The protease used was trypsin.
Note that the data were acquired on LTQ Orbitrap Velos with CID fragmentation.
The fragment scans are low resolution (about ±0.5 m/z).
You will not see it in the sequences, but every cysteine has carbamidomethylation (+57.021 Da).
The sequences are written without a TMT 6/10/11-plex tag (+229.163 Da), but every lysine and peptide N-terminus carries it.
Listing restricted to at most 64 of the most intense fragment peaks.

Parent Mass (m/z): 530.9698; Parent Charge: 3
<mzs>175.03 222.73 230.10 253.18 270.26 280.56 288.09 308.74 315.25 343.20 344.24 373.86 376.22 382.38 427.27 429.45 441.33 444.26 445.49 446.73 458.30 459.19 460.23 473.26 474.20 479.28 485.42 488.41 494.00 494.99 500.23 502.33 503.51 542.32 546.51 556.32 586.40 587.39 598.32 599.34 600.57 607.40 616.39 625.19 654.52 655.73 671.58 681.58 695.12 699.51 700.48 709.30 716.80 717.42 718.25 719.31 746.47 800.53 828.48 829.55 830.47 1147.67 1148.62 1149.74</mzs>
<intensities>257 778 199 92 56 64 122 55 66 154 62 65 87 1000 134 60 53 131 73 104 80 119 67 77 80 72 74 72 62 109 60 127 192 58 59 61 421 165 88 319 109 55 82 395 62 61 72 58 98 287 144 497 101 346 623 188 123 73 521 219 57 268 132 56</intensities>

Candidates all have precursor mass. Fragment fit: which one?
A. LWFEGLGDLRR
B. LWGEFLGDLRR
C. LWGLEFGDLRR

Answer: C
Matches (b and y ions) = 11 for A, 12 for B and 16 for C.

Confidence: 99%
Ion assignments: 175.03 y1; 444.26 y3; 222.73 y3++; 616.39 y5; 308.74 y5++; 382.38 y6++; 446.73 y7++; 503.51 y8++; 625.19 y10++; 343.20 b1; 586.40 b3; 699.51 b4; 828.48 b5; 488.41 b6++; 1147.67 b8; 709.30 b10++; 427.27 y3-NH3; 542.32 y4-NH3; 598.32 y5-H2O; 746.47 y6-NH3; 681.58 b4-H2O; 479.28 b6-H2O++; 315.25 a1; 587.39 b3 M+1; 700.48 b4 M+1; 829.55 b5 M+1; 1148.62 b8 M+1